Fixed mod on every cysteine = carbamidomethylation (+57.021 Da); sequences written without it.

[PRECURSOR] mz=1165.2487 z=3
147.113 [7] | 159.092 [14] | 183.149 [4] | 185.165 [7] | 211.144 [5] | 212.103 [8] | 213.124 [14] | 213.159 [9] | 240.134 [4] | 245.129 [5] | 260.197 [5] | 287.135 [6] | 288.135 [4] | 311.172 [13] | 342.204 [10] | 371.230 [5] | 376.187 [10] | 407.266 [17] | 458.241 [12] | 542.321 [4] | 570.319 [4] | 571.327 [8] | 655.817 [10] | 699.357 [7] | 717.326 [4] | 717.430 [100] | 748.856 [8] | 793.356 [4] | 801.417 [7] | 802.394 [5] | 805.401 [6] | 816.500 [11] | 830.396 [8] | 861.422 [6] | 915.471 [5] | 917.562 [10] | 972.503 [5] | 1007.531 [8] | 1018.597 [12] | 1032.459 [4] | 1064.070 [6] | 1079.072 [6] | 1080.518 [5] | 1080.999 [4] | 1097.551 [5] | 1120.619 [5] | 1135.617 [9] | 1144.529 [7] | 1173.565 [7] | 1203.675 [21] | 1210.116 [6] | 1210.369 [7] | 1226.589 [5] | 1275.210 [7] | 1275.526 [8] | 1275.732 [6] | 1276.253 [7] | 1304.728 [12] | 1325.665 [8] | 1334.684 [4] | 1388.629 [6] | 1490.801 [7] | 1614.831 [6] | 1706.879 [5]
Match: VLELDEMSDGGEIQSALSEWTGQTTVPNVFIK
Match probability: 99%
Next best: none in contention
Share of listed intensity explained: 58%
Backbone bonds with an ion: 17 of 31
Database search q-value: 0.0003
Measured neutral mass: 3492.724 Da
Residues the ladder does not order: V1-L2, L4-D5, S8-D9, G10-I13, Q14-L17, S18-E19, G22-Q23, P27-V29
Peaks accounted for: y1 = 147.113; y2 = 260.197; y3 = 407.266; y6 = 717.430; y7 = 816.500; y9 = 1018.597; y11 = 1203.675; y12 = 1304.728; y13 = 1490.801; y15 = 1706.879; b2 = 213.159; b3 = 342.204; b5 = 570.319; b6 = 699.357; b7 = 830.396; b9 = 1032.459; b13 = 1388.629; y14-H2O++ = 801.417; a2 = 185.165; a5 = 542.321; int. PN = 212.103; int. QSA = 287.135; int. WT = 288.135; int. VPN = 311.172; int. PNVF = 458.241; int. PNVFI = 571.327; Imm-W = 159.092

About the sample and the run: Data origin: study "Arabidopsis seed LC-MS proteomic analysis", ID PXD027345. The analysed material came from Arabidopsis thaliana. Experimental condition: strain: Columbia-0; material: germinating seeds; genotype: wild type; extract: total protein, chloroform/methanol precipitation, tryptic digest. The peptides result from digestion with trypsin. The mass spectrometer used was Q Exactive HF, with HCD as the fragmentation method.